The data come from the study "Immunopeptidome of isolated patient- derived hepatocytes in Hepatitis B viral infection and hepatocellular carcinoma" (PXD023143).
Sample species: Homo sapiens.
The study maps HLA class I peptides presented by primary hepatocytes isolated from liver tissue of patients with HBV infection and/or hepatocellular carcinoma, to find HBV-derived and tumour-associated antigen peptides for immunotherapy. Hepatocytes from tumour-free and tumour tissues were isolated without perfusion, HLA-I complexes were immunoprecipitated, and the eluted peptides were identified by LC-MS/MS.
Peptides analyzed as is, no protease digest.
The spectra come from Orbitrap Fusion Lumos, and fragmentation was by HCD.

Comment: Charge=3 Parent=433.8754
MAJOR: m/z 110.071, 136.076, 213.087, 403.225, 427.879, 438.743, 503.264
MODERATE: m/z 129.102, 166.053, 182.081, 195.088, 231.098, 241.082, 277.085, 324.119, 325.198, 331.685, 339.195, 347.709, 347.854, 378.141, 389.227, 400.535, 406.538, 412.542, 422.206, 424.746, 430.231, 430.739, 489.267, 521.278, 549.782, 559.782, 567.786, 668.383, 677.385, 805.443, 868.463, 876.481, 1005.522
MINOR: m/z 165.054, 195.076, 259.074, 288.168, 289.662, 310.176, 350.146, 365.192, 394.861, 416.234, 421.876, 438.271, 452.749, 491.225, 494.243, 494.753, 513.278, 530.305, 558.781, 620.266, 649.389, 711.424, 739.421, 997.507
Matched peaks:
b7²⁺: 403.225
b8²⁺: 438.743
immonium H: 110.071
b9²⁺: 503.264
p-CH4SO³⁺: 412.542
y1: 166.053
y2-H2O: 277.085
b7: 805.443
y2-CH4SO: 231.098
b6²⁺: 339.195
b2: 195.088
b8-NH3²⁺: 430.231
b9: 1005.522
b10²⁺: 567.786
b6: 677.385
b8: 876.481
b9-NH3²⁺: 494.753
b5²⁺: 289.662
b10-H2O²⁺: 558.781
a6: 649.389
Putative IDs:
1. HGLRNVQAEEM[Oxidation] - 99%
Calculated mass: 1298.6037 Da
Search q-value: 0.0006
Species: Homo sapiens
Neutral mass: 1298.604 Da
Residues whose order the peaks leave open: H1-G2, L3-N5